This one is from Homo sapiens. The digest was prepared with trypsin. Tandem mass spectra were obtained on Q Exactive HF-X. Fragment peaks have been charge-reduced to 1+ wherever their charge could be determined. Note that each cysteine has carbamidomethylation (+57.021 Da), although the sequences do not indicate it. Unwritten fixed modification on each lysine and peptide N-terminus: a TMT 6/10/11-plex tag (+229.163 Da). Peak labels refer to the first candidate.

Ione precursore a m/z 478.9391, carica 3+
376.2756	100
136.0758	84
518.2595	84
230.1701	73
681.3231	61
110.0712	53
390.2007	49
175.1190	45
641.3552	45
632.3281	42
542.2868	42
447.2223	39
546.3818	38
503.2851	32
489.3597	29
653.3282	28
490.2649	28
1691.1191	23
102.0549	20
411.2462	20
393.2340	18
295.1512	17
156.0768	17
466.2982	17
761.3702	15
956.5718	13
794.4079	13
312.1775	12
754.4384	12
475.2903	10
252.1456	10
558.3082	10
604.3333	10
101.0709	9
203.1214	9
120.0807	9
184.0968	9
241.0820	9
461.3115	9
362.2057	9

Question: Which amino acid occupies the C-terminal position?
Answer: K (lysine).

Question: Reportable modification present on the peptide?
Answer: No modifications to list.

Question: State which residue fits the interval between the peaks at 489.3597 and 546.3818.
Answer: Gap of 57.0221 observed, consistent with residue mass 57.0215 for glycine (G).

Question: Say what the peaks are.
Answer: y1 376.2756 | y2 489.3597 | y3 546.3818 | b1 390.2007 | b2 503.2851 | b3 632.3281 | b4 761.3702 | a1 362.2057 | a2 475.2903 | a3 604.3333 | imm(Q) 101.0709 | imm(E) 102.0549 | intact tag 230.1701

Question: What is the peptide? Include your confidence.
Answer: CLEEQGLK, firm, 99%

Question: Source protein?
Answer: CTP synthase 1 (CTPS1, P17812), residues 491 to 498.

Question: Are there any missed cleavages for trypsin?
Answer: No missed sites.

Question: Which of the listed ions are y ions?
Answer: y1, y2 and y3.